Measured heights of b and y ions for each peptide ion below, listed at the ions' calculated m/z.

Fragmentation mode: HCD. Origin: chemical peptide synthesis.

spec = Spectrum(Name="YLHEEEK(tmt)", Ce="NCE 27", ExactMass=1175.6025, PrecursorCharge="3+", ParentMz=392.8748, mz_array=[188.642,272.132,277.155,336.653,376.276,401.174,414.214,450.735,505.318,507.277,543.256,634.361,672.299,763.404], intensity_array=[10,10,20,60,999,30,150,599,360,569,80,160,130,330], annotation=["y1^2","b4^2","b2","b5^2","y1","b6^2","b3","y5^2","y2","y6^2","b4","y3","b5","y4"])

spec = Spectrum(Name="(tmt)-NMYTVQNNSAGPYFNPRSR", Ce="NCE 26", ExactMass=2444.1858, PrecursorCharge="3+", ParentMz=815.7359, mz_array=[175.119,258.156,262.151,315.178,344.213,475.254,515.305,518.770,547.281,582.799,626.315,629.348,638.317,683.337,739.365,740.358,776.416,804.387,838.433,853.922,904.445,939.480,966.492,985.977,1036.532,1080.535,1093.554,1136.044,1164.591,1194.578,1251.623,1281.609,1352.647], intensity_array=[689,180,160,60,350,450,140,200,270,200,100,70,559,100,999,470,140,210,769,90,100,130,410,140,210,170,330,170,170,140,140,110,120], annotation=["y1","y4^2","y2","y5^2","b1","b2","y4","y8^2","y9^2","y10^2","y11^2","y5","b3","y12^2","b4","y13^2","y6","y14^2","b5","y15^2","y16^2","y7","b6","y17^2","y8","b7","y9","b18^2","y10","b8","y11","b9","b10"])

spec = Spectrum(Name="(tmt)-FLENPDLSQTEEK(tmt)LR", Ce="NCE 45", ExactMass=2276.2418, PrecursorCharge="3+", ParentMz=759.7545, mz_array=[175.119,288.203,323.234,377.239,387.755,452.277,490.323,502.801,566.830,610.346,619.365,645.461,666.888,733.408,772.928,774.503,830.461,903.546,945.488,1004.594,1058.572,1132.652,1145.604,1219.684,1273.663,1332.768,1447.795,1544.848], intensity_array=[460,80,70,999,60,20,569,20,20,40,769,100,90,649,40,90,50,50,260,70,20,40,10,100,20,60,20,40], annotation=["y1","y2","y3^2","b1","y4^2","y5^2","b2","y6^2","y7^2","y8^2","b3","y3","y9^2","b4","y11^2","y4","b5","y5","b6","y6","b7","y7","b8","y8","b9","y9","y10","y11"])

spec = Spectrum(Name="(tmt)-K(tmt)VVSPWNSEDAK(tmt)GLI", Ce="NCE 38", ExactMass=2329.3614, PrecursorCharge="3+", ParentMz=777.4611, mz_array=[132.102,245.186,294.218,343.752,393.286,436.802,485.328,578.368,587.428,635.390,659.465,678.906,686.497,730.502,743.427,785.565,800.940,836.459,845.529,872.597,974.572,1043.599,1061.604,1155.729,1175.647,1269.772,1361.726,1458.779,1545.811], intensity_array=[20,10,200,460,709,999,130,270,210,350,170,100,170,310,70,190,140,30,160,210,90,20,150,30,140,20,40,40,20], annotation=["y1","y2","b1^2","b2^2","b3^2","b4^2","b5^2","b6^2","b1","b7^2","y4","b8^2","b2","y5","b9^2","b3","b10^2","b11^2","y6","b4","y7","b13^2","y8","b6","y9","b7","y10","y11","y12"])

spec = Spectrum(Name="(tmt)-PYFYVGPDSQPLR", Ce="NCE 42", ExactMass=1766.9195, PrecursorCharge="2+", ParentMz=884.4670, mz_array=[175.119,288.203,327.223,385.256,490.286,513.314,600.346,637.355,715.373,800.418,812.426,869.448,899.486,956.508,968.516,1131.579,1168.588,1278.648,1441.711], intensity_array=[549,30,50,310,519,60,999,539,30,390,40,110,160,90,70,70,40,50,20], annotation=["y1","y2","b1","y3","b2","y4","y5","b3","y6","b4","y7","y8","b5","b6","y9","y10","b8","y11","y12"])

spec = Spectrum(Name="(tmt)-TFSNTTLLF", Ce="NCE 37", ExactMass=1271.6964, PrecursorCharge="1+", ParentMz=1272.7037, mz_array=[331.218,478.286,565.318,679.361,708.393,780.409,881.457,994.541,1107.625], intensity_array=[839,749,529,929,70,859,999,310,80], annotation=["b1","b2","b3","b4","y6","b5","b6","b7","b8"])

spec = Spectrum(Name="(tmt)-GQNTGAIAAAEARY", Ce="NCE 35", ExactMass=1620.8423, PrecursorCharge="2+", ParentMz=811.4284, mz_array=[182.081,287.192,338.182,409.219,415.250,529.293,538.262,609.299,630.341,680.336,687.362,720.891,751.373,758.399,864.457,871.484,935.495,942.521,992.516,1013.558,1084.595,1093.564,1207.607,1213.637,1335.665], intensity_array=[30,360,80,999,330,290,40,90,170,110,280,250,180,959,80,390,60,320,180,230,120,130,110,130,30], annotation=["y1","b1","y2","y3","b2","b3","y4","y5","b4","y6","b5","b13^2","y7","b6","y8","b7","y9","b8","y10","b9","b10","y11","y12","b11","y13"])

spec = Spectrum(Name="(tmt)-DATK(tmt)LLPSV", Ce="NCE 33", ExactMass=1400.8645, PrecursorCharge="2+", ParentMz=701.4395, mz_array=[205.118,302.171,345.197,415.255,416.234,437.774,493.826,494.316,517.282,550.858,599.384,642.900,874.540,987.624,1057.682,1100.708], intensity_array=[10,140,40,20,10,50,30,250,10,999,30,90,10,40,20,80], annotation=["y2","y3","b1","y4","b2","b4^2","y7^2","b5^2","b3","b6^2","b7^2","b8^2","b4","b5","y8","b6"])